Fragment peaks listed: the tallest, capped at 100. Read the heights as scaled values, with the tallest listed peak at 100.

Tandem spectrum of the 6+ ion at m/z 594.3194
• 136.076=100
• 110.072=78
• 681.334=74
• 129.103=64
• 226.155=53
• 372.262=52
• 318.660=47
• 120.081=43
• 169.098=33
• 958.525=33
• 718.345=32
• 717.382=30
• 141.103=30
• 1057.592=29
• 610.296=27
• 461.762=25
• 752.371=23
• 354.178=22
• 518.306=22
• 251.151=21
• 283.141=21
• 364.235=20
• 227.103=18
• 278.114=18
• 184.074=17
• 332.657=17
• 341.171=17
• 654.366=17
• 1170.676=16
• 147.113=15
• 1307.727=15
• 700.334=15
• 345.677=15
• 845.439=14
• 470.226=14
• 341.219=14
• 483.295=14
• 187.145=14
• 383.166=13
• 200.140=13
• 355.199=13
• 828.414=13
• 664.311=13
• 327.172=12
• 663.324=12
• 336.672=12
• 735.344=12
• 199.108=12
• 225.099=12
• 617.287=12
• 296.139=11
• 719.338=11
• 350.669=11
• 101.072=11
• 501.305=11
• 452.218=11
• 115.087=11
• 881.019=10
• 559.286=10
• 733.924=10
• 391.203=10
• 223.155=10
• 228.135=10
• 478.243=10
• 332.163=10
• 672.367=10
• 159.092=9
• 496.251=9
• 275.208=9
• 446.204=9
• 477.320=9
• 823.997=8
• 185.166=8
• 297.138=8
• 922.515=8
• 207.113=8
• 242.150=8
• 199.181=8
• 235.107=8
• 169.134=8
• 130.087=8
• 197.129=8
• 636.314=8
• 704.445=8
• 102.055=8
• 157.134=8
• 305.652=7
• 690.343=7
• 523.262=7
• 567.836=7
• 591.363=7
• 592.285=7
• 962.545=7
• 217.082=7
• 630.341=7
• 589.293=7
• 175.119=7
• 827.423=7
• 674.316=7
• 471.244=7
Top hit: ASHSLNAAPEKDFTPAYNLLIHLVLQSEEPKK - 0.99
PTMs: none | Precursor error: +1.5 ppm | Explained intensity: 75% | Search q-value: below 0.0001 | Organism: Neurospora crassa | Measured neutral mass: 3559.873 Da
Labelled peaks: [(147.11, "y1 +K"), (275.21, "y2 +K"), (372.26, "y3 +P"), (501.31, "y4 +E"), (630.34, "y5 +E"), (717.38, "y6 +S"), (845.44, "y7 +Q"), (958.53, "y8 +L"), (1057.59, "y9 +V"), (1170.68, "y10 +L"), (1307.73, "y11 +H"), (654.37, "y11++"), (824.00, "y14++ +LLI"), (881.02, "y15++ +N"), (962.55, "y16++ +Y"), (296.14, "b3 +ASH"), (383.17, "b4 +S"), (496.25, "b5 +L"), (610.30, "b6 +N"), (305.65, "b6++"), (681.33, "b7 +A"), (341.17, "b7++"), (752.37, "b8 +A"), (129.10, "y1-H2O"), (130.09, "y1-NH3"), (483.30, "y4-H2O"), (242.15, "y4-H2O++"), (827.42, "y7-H2O"), (828.41, "y7-NH3"), (478.24, "b5-H2O"), (592.29, "b6-H2O"), (297.14, "b6-NH3++"), (663.32, "b7-H2O"), (664.31, "b7-NH3"), (332.16, "b7-H2O++"), (332.66, "b7-NH3++"), (141.10, "internal AP-CO"), (169.10, "internal AP"), (199.11, "internal TP"), (200.14, "internal LN-CO"), (207.11, "internal AY-CO"), (217.08, "internal SE"), (223.16, "internal IH-CO"), (225.10, "internal SH"), (226.16, "internal PK"), (227.10, "internal PE"), (228.14, "internal LN"), (235.11, "internal AY"), (251.15, "internal IH"), (278.11, "internal YN"), (341.22, "internal NLL"), (354.18, "internal NAAP"), (355.20, "internal PEK"), (364.24, "internal LIH"), (446.20, "internal PAYN"), (470.23, "internal PEKD"), (477.32, "internal LLIH"), (559.29, "internal PAYNL"), (718.35, "internal PEKDFT"), (101.07, "Q immonium"), (102.06, "E immonium"), (110.07, "H immonium"), (120.08, "F immonium"), (136.08, "Y immonium")]

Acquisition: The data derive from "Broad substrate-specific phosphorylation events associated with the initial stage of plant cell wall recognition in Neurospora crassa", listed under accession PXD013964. The sample derives from Neurospora crassa. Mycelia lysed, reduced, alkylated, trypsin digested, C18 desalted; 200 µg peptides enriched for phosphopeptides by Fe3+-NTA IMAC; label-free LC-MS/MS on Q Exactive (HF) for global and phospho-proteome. The sample: strain: FGSC 2489; genotype: wild type; medium: Vogel's salts, pre-grown on 2% sucrose; treatment: cellobiose; dose: 0.5%; time: 2 minute. Proteins were digested with trypsin.